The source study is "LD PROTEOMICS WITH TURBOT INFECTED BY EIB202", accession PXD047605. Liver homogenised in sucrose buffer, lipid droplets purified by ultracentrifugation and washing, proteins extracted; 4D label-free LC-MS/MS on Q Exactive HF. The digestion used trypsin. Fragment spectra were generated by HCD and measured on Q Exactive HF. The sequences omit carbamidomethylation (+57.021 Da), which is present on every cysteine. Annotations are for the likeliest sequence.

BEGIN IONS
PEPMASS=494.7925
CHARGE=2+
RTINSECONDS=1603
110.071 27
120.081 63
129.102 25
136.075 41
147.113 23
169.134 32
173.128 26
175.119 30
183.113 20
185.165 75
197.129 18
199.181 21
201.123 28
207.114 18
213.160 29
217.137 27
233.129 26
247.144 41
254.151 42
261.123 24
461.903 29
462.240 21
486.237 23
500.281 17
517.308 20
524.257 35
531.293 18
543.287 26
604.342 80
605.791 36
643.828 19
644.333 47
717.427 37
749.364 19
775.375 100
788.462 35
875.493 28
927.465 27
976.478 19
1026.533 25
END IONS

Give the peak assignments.
a2 = 173.128; y1 = 175.119; b2-H2O = 183.113; b2 = 201.123; b3-H2O = 254.151; y5-NH3 = 500.281; y5 = 517.308; y6 = 604.342; y7 = 717.427; y8 = 788.462; y9 = 875.493

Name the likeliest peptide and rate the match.
  LSALSASLAR (confidence 0.99)